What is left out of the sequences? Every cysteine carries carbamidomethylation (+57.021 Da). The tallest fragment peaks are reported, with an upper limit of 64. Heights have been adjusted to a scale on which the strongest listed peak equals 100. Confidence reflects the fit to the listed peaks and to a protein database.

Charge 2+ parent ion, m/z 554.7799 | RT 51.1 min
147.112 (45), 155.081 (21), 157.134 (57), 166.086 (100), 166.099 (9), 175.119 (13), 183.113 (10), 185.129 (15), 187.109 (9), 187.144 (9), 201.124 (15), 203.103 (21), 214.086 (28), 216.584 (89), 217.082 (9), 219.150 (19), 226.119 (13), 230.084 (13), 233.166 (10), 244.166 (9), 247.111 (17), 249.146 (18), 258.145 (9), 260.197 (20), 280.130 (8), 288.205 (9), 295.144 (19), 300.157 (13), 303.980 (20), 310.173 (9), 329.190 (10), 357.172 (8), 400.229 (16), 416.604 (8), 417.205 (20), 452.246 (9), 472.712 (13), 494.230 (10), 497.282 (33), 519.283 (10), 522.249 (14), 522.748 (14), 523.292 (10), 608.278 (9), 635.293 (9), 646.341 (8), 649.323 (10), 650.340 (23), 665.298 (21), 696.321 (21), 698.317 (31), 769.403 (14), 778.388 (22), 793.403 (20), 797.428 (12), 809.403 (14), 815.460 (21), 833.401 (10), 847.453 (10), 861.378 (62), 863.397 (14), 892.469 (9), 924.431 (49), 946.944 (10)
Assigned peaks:
m/z 157.134: a2
m/z 924.431: y8
m/z 147.112: y1
m/z 696.321: y6
m/z 185.129: b2
m/z 809.403: y7
m/z 300.157: b3
m/z 310.173: y2
m/z 452.246: y4
Ranking:
  ALDLDEAAYK (0.99)
Chemical formula: C49H77N11O18
Monoisotopic mass: 1107.5448 Da
Precursor mass error: +0.4 ppm
Matched intensity: 19%
Bond coverage: 6 of 9
Protein match: Growth arrest-specific protein 6 (GAS6, A0AAA9SCN2)
Residues: 646-655
Measured neutral mass: 1107.545 Da
Order taken from the database: A1-L2, D5-E6

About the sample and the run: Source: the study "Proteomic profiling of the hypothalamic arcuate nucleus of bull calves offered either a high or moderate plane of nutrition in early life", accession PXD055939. Source organism: Bos taurus. Conditions of this sample: material: hypothalamic arcuate nucleus. Digestion: trypsin. Peptides were fragmented with HCD and the spectra were recorded on Q Exactive HF.